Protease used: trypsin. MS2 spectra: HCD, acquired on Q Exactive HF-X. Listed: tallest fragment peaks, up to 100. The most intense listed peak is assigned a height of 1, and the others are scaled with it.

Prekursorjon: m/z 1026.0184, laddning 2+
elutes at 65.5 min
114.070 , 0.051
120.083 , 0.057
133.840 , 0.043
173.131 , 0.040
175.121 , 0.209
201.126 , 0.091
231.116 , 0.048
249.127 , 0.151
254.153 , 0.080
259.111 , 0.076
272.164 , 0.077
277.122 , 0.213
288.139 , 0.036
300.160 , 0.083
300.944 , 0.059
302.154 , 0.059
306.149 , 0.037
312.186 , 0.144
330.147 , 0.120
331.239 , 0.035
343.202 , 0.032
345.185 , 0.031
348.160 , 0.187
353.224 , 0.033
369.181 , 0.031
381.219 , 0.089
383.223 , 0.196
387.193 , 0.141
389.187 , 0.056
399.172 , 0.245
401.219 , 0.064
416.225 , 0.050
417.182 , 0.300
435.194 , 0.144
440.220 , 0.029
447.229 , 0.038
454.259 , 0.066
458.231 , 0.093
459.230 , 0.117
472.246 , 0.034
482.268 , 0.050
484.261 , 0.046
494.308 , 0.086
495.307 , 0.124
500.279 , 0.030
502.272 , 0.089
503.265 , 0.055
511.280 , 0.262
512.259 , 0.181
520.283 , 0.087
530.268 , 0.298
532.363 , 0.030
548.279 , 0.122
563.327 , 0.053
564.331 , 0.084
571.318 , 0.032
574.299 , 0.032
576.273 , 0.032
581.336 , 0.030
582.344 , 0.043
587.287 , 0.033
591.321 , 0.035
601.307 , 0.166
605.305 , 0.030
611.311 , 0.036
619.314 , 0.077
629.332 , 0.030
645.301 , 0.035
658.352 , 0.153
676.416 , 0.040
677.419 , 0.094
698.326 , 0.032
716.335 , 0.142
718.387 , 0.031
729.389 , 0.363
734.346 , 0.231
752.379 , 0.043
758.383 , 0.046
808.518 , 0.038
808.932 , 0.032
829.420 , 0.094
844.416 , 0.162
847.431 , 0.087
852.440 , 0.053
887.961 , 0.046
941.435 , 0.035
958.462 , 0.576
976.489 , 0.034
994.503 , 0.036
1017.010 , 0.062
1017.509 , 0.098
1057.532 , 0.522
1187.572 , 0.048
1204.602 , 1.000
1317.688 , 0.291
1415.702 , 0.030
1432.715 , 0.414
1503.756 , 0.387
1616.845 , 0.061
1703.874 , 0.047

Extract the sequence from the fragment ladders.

The precursor, m/z 1026.0184 with charge state 2+, has neutral mass 2050.022 Da.

y series (read from the C-terminus; start 19.018, water plus a proton):
y1 175.121: +156.103 = R
y3 383.223: +208.102 = tentatively A + H, order unknown
y4 454.259: +71.036 = A
y5 511.280: +57.021 = G
y6 658.352: +147.072 = F
y7 729.389: +71.037 = A
y8 844.416: +115.027 = D
y9 958.462: +114.046 = N
y10 1057.532: +99.070 = V
y11 1204.602: +147.070 = F
y12 1317.688: +113.086 = L/I
y13 1432.715: +115.027 = D
y14 1503.756: +71.041 = A
y15 1616.845: +113.089 = L/I
y16 1703.874: +87.029 = S
How far from the last y ion to MH+? 347.16 = residues left unassigned

With a proton (1.007) as the starting point, the b ladder from the N-terminus reads:
b2 277.122: +276.115 = tentatively E + F, order unknown
b3 348.160: +71.038 = A
b4 435.194: +87.034 = S
b5 548.279: +113.085 = L/I
b6 619.314: +71.035 = A
b7 734.346: +115.032 = D
b8 847.431: +113.085 = L/I
b9 994.503: +147.072 = F

Partial sequence: {276.115}ASLADLFVNDAFGA{208.102}R. Any L could be I.

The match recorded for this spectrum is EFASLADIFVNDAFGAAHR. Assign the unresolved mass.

The gap of 276.115 is EF, calculated 276.111.
The gap of 208.102 is AH, calculated 208.096.
The peptide's calculated mass is 2049.991 Da.

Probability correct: 99%
Explained peaks:
175.121: y1
383.223: y3
454.259: y4
511.280: y5
658.352: y6
729.389: y7
844.416: y8
958.462: y9
1057.532: y10
1204.602: y11
1317.688: y12
1432.715: y13
1503.756: y14
752.379: y14^2+
1616.845: y15
1703.874: y16
852.440: y16^2+
887.961: y17^2+
277.122: b2
348.160: b3
435.194: b4
548.279: b5
619.314: b6
734.346: b7
847.431: b8
994.503: b9
941.435: y9-NH3
1187.572: y11-NH3
1415.702: y13-NH3
259.111: b2-H2O
330.147: b3-H2O
417.182: b4-H2O
530.268: b5-H2O
601.307: b6-H2O
716.335: b7-H2O
829.420: b8-H2O
976.489: b9-H2O
249.127: a2
520.283: a5
591.321: a6
1017.010: parent-H2O^2+
1017.509: parent-NH3^2+
173.131: int SL-CO
201.126: int SL
254.153: int ASL-H2O
272.164: int ASL
288.139: int FAS-H2O
300.160: int LAD
306.149: int FAS
343.202: int ASLA
387.193: int SLAD
447.229: int ADIF
120.083: immonium F